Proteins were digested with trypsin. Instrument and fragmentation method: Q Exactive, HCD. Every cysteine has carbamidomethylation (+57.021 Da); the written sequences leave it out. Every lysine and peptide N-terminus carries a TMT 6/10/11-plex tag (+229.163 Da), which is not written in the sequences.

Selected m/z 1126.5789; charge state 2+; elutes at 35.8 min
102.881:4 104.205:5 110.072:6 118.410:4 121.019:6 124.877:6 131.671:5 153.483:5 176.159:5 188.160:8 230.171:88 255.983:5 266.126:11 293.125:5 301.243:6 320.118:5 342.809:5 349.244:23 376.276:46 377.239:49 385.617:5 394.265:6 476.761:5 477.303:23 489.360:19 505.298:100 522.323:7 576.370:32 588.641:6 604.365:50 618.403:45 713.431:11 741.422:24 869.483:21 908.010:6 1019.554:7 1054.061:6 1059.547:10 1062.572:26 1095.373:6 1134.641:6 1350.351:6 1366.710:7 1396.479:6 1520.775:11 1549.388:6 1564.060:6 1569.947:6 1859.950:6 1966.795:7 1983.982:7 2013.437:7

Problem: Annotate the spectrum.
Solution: 376.276 [y1], 489.360 [y2], 618.403 [y3], 377.239 [b1], 505.298 [b2], 604.365 [b3], 741.422 [b4], 869.483 [b5], 1059.547 [y7-CH4SO], 349.244 [a1], 477.303 [a2], 576.370 [a3], 713.431 [a4], 266.126 [internal-HQ], 110.072 [imm. H], 230.171 [tag ion]

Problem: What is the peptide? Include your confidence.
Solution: FQVHQM[Oxidation]LNEM[Oxidation]DELK, probability 0.99